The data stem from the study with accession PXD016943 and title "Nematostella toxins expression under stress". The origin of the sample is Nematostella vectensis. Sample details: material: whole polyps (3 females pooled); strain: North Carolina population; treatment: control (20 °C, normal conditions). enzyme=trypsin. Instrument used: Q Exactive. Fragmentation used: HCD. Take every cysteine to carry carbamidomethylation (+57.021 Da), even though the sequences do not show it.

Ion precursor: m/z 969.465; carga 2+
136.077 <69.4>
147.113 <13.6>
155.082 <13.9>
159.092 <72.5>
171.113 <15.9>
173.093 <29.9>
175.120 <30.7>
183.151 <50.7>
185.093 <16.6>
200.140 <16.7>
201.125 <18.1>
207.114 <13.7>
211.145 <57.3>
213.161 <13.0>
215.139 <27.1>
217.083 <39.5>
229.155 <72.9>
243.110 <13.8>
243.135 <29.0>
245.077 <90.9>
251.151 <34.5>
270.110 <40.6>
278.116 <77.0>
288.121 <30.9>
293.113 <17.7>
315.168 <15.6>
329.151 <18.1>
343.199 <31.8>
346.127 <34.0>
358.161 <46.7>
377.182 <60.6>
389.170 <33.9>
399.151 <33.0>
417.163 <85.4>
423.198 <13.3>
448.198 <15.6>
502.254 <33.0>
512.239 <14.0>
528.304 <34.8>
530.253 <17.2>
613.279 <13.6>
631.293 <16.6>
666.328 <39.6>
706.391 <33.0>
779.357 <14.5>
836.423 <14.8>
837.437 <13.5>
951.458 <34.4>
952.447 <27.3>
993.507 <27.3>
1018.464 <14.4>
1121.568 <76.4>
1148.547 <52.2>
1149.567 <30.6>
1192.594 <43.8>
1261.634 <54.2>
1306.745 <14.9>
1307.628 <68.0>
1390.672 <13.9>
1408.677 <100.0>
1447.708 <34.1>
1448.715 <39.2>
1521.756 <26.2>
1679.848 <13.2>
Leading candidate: ATDELTDAGLDGLHLSFY
How sure: very high, 99%
Mods: none; Elemental formula: C86H128N20O31; Calculated mass: 1936.9054 Da; Intensity explained: 43%; Cleavages seen: 11 of 17; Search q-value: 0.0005; Source protein: Ras-related GTP-binding protein (NEMVEDRAFT_v1g170833, A7SI02); Location: 178-195; Measured neutral mass: 1936.915 Da; Termini: one end was not made by the enzyme; Order not shown by the fragments: A1-T2, G9-L10, G12-L13, H14-S16, F17-Y18
Peak annotations: 329.151: y2+, 666.328: y5+, 836.423: y7+, 951.458: y8+, 1121.568: y10+, 1192.594: y11+, 1307.628: y12+, 1408.677: y13+, 1521.756: y14+, 173.093: b2+, 288.121: b3+, 417.163: b4+, 530.253: b5+, 631.293: b6+, 1390.672: y13-H2O+, 155.082: b2-H2O+, 270.110: b3-H2O+, 399.151: b4-H2O+, 512.239: b5-H2O+, 613.279: b6-H2O+, 389.170: a4+, 502.254: a5+, 346.127: internal TDE, 358.161: internal DEL, 423.198: internal DGLH, 136.077: immonium Y